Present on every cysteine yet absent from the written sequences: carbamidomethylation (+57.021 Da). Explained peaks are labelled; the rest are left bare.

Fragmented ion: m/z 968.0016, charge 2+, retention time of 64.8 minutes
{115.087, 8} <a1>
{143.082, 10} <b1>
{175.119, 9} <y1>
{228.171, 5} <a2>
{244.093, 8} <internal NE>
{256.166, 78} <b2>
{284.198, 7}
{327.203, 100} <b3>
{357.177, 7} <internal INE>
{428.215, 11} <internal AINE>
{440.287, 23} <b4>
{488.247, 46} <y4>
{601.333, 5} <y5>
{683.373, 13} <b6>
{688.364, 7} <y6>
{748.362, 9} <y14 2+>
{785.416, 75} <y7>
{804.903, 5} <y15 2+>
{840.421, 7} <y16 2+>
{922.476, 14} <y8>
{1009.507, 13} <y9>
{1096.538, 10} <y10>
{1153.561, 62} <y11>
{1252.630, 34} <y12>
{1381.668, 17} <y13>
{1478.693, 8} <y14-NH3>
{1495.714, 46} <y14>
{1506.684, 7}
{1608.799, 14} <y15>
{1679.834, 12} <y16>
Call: (+43.01)-VIAINEVGSSHPSLPSER
How sure: 0.99
Alternatives: none in contention
Modifications: carbamylation on the N-terminus
Elemental formula: C82H135N25O29
Theoretical neutral mass: 1933.9858 Da
Mass error: +1.5 ppm
Bond coverage: 15 of 17
From protein: Neurofascin (NFASC, O94856)
Residues: 702-719
Organism: Homo sapiens
Measured neutral mass: 1933.989 Da

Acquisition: The sample derives from Homo sapiens. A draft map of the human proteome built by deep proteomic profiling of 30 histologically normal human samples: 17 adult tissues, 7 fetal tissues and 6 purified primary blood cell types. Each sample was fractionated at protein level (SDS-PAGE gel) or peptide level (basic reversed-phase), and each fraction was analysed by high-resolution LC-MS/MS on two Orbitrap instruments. The sample: clinical group: histologically normal; time: adult; material: spinal cord; extract: basic reversed-phase peptide fractionation; method: basic reversed-phase fractionation, LTQ Orbitrap Elite; fraction: 10. Enzyme: trypsin. These are HCD spectra.